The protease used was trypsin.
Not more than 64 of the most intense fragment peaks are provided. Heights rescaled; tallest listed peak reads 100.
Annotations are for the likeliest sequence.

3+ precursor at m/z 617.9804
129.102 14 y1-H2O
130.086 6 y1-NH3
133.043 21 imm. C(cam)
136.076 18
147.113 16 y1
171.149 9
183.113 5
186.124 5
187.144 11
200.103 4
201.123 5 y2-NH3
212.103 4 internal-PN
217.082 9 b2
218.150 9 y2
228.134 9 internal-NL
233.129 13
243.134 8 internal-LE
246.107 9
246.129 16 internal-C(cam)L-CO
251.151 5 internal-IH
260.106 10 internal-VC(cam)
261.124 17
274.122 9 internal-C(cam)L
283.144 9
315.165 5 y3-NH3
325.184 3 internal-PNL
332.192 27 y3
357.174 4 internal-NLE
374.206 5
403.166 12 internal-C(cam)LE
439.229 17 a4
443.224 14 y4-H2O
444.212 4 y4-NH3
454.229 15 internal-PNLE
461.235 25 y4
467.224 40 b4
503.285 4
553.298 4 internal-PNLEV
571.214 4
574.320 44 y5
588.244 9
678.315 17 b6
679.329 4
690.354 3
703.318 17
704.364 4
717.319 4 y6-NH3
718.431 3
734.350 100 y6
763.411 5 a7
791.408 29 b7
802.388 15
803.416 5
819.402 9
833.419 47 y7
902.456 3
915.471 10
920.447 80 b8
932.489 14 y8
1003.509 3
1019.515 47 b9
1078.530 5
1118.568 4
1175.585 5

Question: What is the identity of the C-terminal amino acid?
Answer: Lysine (K).

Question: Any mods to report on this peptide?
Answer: Yes, the peptide carries carbamidomethylation on C11.

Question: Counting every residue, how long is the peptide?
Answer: A total of 16 residues.

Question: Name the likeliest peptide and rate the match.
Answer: TDIHPNLEVVC(cam)LENAK, 99%

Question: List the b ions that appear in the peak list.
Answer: b2, b4, b6, b7, b8 and b9.